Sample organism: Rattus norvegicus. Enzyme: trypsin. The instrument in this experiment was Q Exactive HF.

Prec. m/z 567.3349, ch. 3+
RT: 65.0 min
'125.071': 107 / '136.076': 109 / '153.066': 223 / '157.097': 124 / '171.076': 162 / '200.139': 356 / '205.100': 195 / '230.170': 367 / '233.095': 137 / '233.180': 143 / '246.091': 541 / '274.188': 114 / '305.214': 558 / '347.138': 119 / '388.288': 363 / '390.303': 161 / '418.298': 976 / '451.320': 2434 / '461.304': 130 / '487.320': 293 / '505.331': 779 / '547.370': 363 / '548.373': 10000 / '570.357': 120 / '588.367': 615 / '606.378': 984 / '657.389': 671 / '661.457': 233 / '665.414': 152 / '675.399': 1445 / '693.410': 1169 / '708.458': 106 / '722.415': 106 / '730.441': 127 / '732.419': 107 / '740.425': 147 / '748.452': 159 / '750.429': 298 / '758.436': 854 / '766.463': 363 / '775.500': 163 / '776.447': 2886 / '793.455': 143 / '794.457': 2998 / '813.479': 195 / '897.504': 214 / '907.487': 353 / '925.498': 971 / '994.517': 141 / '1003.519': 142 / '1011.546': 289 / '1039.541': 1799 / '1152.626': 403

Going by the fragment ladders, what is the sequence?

For precursor m/z 567.3349 and charge 3+: neutral mass 1698.983 Da.

y ladder, read from the C-terminal end, beginning with water plus a proton (19.018):
y1 451.320: +432.302 = K(+304.21)
y2 548.373: +97.053 = P
y3 661.457: +113.084 = L/I
y4 775.500: +114.043 = N
Difference between MH+ and the last y ion: 924.49 = a gap of unknown composition

b series, N-terminal residue first, counted from a proton (1.007):
b1 418.298: +417.291 = L/I with the terminal +304.21
b2 505.331: +87.033 = S
b3 606.378: +101.047 = T
b4 693.410: +87.032 = S
b5 794.457: +101.047 = T
b6 925.498: +131.041 = M
b7 1039.541: +114.043 = N
b8 1152.626: +113.085 = L/I
MH+ - H2O - last b ion: 529.35 = a gap consistent with K(+304.21) + P

The matched peptide reads [TMTpro]-LSTSTMNLPK[TMTpro] and has a calculated mass of 1698.984 Da. The ladders do not distinguish L from I.

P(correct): 99%
Fragment assignments:
mz,ion
451.320,y1
548.373,y2
661.457,y3
775.500,y4
418.298,b1
505.331,b2
606.378,b3
693.410,b4
794.457,b5
925.498,b6
1039.541,b7
1152.626,b8
487.320,b2-H2O
588.367,b3-H2O
675.399,b4-H2O
776.447,b5-H2O
907.487,b6-H2O
390.303,a1
665.414,a4
766.463,a5
897.504,a6
1011.546,a7
205.100,int(TM-CO)
233.095,int(TM)
246.091,int(MN)
347.138,int(TMN)
305.214,whole tag